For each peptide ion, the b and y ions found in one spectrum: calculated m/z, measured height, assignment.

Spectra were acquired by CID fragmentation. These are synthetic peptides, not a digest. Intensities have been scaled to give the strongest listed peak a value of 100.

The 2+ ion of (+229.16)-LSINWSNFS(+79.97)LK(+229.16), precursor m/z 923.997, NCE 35
<peaks>
* 343.254 -> 16 [b1]
* 376.276 -> 57 [y1]
* 430.286 -> 11 [b2]
* 489.360 -> 36 [y2]
* 502.754 -> 1 [y6^2+]
* 543.370 -> 16 [b3]
* 656.358 -> 7 [y3]
* 657.413 -> 28 [b4]
* 709.358 -> 2 [y9^2+]
* 752.874 -> 3 [y10^2+]
* 803.427 -> 5 [y4]
* 843.493 -> 100 [b5]
* 930.525 -> 8 [b6]
* 1004.502 -> 10 [y6]
* 1044.568 -> 14 [b7]
* 1190.581 -> 16 [y7]
* 1191.636 -> 27 [b8]
* 1304.624 -> 8 [y8]
* 1358.634 -> 2 [b9]
* 1417.708 -> 2 [y9]
* 1471.718 -> 2 [b10]
* 1504.740 -> 8 [y10]
</peaks>

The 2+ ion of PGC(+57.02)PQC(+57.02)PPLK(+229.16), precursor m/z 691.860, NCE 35
<peaks>
* 315.112 -> 63 [b3]
* 376.276 -> 58 [y1]
* 412.165 -> 3 [b4]
* 422.252 -> 5 [y5^2+]
* 486.281 -> 6 [y6^2+]
* 489.360 -> 9 [y2]
* 534.807 -> 100 [y7^2+]
* 540.224 -> 30 [b5]
* 586.413 -> 41 [y3]
* 614.823 -> 71 [y8^2+]
* 643.333 -> 12 [y9^2+]
* 700.254 -> 25 [b6]
* 797.307 -> 12 [b7]
* 843.496 -> 60 [y5]
* 894.360 -> 2 [b8]
* 971.555 -> 8 [y6]
* 1007.444 -> 20 [b9]
* 1068.607 -> 97 [y7]
* 1228.638 -> 17 [y8]
</peaks>

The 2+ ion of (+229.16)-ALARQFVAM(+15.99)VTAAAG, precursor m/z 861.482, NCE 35
<peaks>
* 414.291 -> 1 [b2]
* 543.835 -> 3 [b8^2+]
* 617.352 -> 8 [b9^2+]
* 641.430 -> 1 [b4]
* 666.887 -> 9 [b10^2+]
* 707.339 -> 1 [y8]
* 717.410 -> 28 [b11^2+]
* 752.929 -> 44 [b12^2+]
* 769.488 -> 1 [b5]
* 788.448 -> 100 [b13^2+]
* 823.966 -> 76 [b14^2+]
* 916.557 -> 3 [b6]
* 1015.625 -> 8 [b7]
* 1086.662 -> 4 [b8]
* 1233.698 -> 3 [b9]
* 1332.766 -> 4 [b10]
</peaks>

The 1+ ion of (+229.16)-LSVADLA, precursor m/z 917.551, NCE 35
<peaks>
* 343.254 -> 6 [b1]
* 430.286 -> 8 [b2]
* 529.355 -> 11 [b3]
* 575.304 -> 2 [y6]
* 600.392 -> 12 [b4]
* 715.419 -> 100 [b5]
* 828.503 -> 40 [b6]
</peaks>